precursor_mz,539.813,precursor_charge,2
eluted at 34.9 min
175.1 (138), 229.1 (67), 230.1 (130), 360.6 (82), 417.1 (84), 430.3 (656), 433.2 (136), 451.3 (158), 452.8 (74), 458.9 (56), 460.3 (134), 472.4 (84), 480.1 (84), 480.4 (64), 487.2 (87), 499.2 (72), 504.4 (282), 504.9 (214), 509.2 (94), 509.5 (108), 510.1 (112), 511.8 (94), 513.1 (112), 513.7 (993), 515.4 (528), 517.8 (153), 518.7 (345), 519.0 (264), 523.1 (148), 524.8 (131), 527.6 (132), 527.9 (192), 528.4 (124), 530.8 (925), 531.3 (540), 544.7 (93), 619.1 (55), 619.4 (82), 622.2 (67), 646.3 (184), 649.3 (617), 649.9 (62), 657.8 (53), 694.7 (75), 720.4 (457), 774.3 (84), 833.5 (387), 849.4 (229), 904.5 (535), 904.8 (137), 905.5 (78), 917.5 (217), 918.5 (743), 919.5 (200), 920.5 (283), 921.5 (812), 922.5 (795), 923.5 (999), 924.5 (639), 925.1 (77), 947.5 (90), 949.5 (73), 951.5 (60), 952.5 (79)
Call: (tmtpro)-QSEALAR (strong)
Chemical formula: C39[13C]7H80N12[15N]2O15; Cleavages seen: 5 of 6; Taxon: Streptomyces formicae; Observed mass: 1077.611 Da; Order not fixed by the main ion series: S2-E3
Peak annotations: 175.1 [y1], 229.1 [y2-NH3], 430.3 [y4], 433.2 [b1], 530.8 [p-H2O^2+], 646.3 [y6], 649.3 [b3], 720.4 [b4], 833.5 [b5], 904.5 [b6]

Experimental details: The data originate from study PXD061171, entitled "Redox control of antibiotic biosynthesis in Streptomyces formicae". The origin of the sample is Streptomyces formicae. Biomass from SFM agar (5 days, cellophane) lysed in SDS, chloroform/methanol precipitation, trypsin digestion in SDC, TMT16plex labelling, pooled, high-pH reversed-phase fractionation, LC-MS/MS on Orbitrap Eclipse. Digestion of the proteins employed trypsin. These are CID spectra acquired on Orbitrap Eclipse. Expect fragment mass errors of up to 0.5 m/z.